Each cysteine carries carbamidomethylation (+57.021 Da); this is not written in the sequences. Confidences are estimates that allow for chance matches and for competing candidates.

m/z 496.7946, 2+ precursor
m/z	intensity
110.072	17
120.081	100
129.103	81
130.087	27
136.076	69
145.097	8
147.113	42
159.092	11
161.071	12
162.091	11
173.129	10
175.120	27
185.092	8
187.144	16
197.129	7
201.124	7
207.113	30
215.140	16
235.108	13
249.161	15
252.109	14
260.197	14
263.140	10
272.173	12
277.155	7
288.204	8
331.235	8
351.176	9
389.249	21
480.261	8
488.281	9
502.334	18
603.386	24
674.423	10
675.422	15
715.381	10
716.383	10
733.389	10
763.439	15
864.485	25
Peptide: KTGDLFAIK, probability 99%
Formula: C46H77N11O13
Calculated monoisotopic mass: 991.5702 Da
Precursor mass error: +4.4 ppm
Backbone bonds with an ion: 5 of 8
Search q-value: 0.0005
Source protein: Serine/threonine-protein kinase TBK1 (TBK1, Q9UHD2)
Residues: 30-38
Protein's organism: Homo sapiens
Neutral mass: 991.575 Da
Order not shown by the fragments: G3-F6
Fragment assignments:
110.072	17	?
120.081	100	F immonium
129.103	81	y(1)-H2O
130.087	27	y(1)-NH3
136.076	69	?
145.097	8	?
147.113	42	y(1)
159.092	11	?
161.071	12	?
162.091	11	?
173.129	10	?
175.120	27	?
185.092	8	?
187.144	16	?
197.129	7	?
201.124	7	?
207.113	30	?
215.140	16	?
235.108	13	?
249.161	15	?
252.109	14	?
260.197	14	y(2)
263.140	10	?
272.173	12	?
277.155	7	?
288.204	8	?
331.235	8	y(3)
351.176	9	?
389.249	21	?
480.261	8	?
488.281	9	precursor-NH3^2+
502.334	18	?
603.386	24	?
674.423	10	?
675.422	15	?
715.381	10	b(7)-H2O
716.383	10	?
733.389	10	b(7)
763.439	15	y(7)
864.485	25	y(8)

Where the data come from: The sample was obtained from Homo sapiens. The peptides come from proteins digested with trypsin. MS2 spectra: HCD, acquired on Q Exactive.